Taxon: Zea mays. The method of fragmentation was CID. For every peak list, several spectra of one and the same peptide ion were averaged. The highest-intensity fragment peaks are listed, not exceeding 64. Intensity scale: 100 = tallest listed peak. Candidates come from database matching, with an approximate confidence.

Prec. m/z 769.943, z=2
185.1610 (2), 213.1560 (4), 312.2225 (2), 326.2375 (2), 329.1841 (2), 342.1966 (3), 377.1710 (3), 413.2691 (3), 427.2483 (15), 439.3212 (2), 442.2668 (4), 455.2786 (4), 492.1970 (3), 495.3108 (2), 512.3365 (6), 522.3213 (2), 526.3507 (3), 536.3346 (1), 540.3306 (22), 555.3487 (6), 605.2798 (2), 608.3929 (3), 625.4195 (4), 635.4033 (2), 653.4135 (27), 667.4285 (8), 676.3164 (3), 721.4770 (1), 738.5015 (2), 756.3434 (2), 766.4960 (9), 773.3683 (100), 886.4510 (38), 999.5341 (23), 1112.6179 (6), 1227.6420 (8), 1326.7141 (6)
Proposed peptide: VIVDLLLPAIDSDR, 0.99
Formula: C69H119N17O22 | Order taken from the database: V1-I2, S12-R14
Ions assigned: a2 = 185.16 | b2 = 213.16 | b3 = 312.22 | internal DLL = 342.20 | y3 = 377.17 | b4 = 427.25 | internal DLLL = 455.28 | y4 = 492.20 | a5 = 512.34 | b5-18 = 522.32 | b5 = 540.33 | y5 = 605.28 | a6 = 625.42 | b6-18 = 635.40 | b6 = 653.41 | y6 = 676.32 | a7 = 738.50 | y7-17 = 756.34 | b7 = 766.50 | y7 = 773.37 | y8 = 886.45 | y9 = 999.53 | y10 = 1112.62 | y11 = 1227.64 | y12 = 1326.71